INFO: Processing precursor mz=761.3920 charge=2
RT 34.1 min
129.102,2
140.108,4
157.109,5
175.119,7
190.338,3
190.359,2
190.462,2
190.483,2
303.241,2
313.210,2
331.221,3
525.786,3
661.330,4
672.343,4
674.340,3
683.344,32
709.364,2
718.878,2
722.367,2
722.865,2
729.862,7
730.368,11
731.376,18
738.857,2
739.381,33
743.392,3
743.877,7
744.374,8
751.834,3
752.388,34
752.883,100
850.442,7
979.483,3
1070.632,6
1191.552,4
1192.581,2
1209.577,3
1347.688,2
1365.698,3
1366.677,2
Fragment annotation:
ion	m/z
y1+	175.119
y8+	850.442
y9+	979.483
y11+	1209.577
y12+	1365.698
y12++	683.344
b2+	313.210
b5+	672.343
b12+	1347.688
b12++	674.340
y1-H2O+	157.109
y11-H2O+	1191.552
precursor-H2O++	752.388
precursor-NH3++	752.883
Peptide: RRTEEGPTLSYGR
Match probability: 90%
Modified residues: none; Elemental formula: C63H104N22O22; Monoisotopic mass: 1520.7696 Da; Precursor mass error: -0.1 ppm; Explained intensity: 60%; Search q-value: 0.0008; From protein: Matrin-3 (MATR3, P43243); Organism: Homo sapiens; Measured neutral mass: 1520.769 Da; Order not fixed by the main ion series: T3-E4, G6-G12

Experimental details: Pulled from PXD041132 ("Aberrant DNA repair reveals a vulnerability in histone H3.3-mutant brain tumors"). Species: Homo sapiens. Sample details: strain: U2OS; material: cells (histone gel bands from total extract). Proteolytic enzyme: trypsin. For these measurements the instrument was Q Exactive HF and fragmentation was done by HCD.